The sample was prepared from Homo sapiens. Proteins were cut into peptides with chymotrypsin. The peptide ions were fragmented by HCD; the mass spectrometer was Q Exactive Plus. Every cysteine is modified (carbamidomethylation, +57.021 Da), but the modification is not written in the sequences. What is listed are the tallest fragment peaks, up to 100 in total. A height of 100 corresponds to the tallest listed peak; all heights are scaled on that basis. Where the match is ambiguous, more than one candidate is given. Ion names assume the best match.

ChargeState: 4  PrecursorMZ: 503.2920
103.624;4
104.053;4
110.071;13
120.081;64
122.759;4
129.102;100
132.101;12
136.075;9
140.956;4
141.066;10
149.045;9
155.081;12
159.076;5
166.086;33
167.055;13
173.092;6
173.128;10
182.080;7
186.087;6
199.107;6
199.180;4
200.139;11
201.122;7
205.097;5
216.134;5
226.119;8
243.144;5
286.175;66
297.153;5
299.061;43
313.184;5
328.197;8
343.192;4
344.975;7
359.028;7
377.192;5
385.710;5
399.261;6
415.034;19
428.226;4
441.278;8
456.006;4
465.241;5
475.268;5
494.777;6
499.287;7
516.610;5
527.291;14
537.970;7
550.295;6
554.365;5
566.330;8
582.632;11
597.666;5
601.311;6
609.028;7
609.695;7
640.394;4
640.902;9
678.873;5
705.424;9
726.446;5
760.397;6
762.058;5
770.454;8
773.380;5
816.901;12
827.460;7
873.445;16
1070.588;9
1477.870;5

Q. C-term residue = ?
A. Leucine or isoleucine, symbol L/I.

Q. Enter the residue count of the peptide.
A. Number of residues: 19.

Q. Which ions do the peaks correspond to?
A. 104.053 [immonium M]; 132.101 [y1]; 186.087 [b2]; 286.175 [y3]; 297.153 [b3-17]; 313.184 [internal-IQA]; 328.197 [b6^2+]; 377.192 [b7-17^2+]; 385.710 [b7^2+]; 399.261 [y4]; 428.226 [b4]; 441.278 [internal-AKIQ]; 527.291 [b5]; 537.970 [b15^3+]; 566.330 [y16^3+]; 609.028 [y17^3+]; 726.446 [y7]

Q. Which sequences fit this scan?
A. ANKNVKDAMAKIQAKIPGL - 0.99

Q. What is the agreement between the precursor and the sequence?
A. The theoretical m/z is 503.2937, which gives an error of -3.3 ppm.

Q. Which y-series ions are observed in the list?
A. y1, y3, y4, y7, y16 and y17.

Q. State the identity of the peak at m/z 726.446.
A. The ion observed at m/z 726.446 is y7. It represents the last 7 residues (QAKIPGL), charge 1+.

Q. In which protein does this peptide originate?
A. Reticulon-4 (RTN4, Q9NQC3), residues 1169 to 1187.